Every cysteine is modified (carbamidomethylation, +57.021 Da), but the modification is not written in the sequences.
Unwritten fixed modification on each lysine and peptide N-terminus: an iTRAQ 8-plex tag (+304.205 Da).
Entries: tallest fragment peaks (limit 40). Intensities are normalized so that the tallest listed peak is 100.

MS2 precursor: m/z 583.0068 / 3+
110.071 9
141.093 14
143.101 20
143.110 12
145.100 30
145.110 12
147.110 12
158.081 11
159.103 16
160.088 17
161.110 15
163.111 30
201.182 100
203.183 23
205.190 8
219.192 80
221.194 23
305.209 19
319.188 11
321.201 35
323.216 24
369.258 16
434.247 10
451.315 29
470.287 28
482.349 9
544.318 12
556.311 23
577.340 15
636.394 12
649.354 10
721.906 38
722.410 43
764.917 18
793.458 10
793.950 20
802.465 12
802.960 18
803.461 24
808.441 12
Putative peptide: KSDGDANK, probability 0.95
Molecular formula: C53[13C]21H127N20[15N]3O24
Theoretical neutral mass: 1746.0040 Da
Error: -3.1 ppm
Matched intensity: 16%
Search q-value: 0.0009
Protein: ADP-ribosylation factor-like protein 6-interacting protein 1 (C7M84_016544, A0A3R7M2H7)
Measured neutral mass: 1745.999 Da
Order taken from the database: S2-D3, G4-D5, A6-N7
Peak annotations:
mz,ion
305.21,whole tag
369.26,b1++
451.32,y1
470.29,b3++
556.31,b5++
636.39,y3
808.44,y5

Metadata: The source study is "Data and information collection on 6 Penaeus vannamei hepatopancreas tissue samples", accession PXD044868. Taxonomy: Penaeus vannamei. Shrimp (Penaeus vannamei) were injected with dsRNA against interferon regulatory factor (PvIRF) or control EGFP dsRNA, then infected with white spot syndrome virus 12 h later. Hepatopancreas was collected 12 h after infection, pooled into three subgroups per group, and profiled by iTRAQ quantitative proteomics. Conditions of this sample: material: hepatopancreas; treatment: white spot syndrome virus infection; time: 12 h post infection. The protease used was trypsin. The mass spectrometer used for acquisition was Q Exactive HF.